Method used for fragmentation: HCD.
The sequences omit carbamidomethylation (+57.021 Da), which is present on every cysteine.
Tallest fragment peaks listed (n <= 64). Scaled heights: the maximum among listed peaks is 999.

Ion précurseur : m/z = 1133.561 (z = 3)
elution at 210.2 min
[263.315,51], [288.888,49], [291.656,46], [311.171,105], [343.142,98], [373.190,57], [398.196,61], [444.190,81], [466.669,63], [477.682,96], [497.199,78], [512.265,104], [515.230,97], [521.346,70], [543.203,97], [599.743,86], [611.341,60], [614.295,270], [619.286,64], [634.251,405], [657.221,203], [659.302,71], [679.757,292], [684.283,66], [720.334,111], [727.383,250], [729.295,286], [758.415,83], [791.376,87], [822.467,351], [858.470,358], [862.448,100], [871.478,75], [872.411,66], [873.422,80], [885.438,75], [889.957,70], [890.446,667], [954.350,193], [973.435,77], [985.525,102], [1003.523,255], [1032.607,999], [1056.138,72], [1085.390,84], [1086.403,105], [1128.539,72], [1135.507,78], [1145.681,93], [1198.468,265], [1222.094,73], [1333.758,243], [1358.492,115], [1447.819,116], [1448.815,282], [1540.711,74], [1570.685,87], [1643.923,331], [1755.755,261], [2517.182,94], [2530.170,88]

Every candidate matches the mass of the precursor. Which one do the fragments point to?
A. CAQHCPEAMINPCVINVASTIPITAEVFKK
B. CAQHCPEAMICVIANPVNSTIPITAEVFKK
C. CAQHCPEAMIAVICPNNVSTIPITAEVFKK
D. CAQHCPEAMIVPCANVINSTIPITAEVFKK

Answer: B
Counting the matched b and y ions gives 13 for A, 20 for B, 13 for C and 14 for D.

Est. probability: 0.99
Peak identities: int. NPV 311.171, int. ICV 373.190, b8++ 477.682, b4+ 497.199, y4+ 521.346, b9++ 543.203, b10++ 599.743, int. PITAEV 611.341, b5+ 657.221, b11++ 679.757, b12++ 729.295, y7+ 822.467, b8+ 954.350, y9+ 1032.607, b9+ 1085.390, y10+ 1145.681, b10+ 1198.468, y12+ 1333.758, b11+ 1358.492, y13+ 1447.819, b13+ 1570.685, y15+ 1643.923, b15+ 1755.755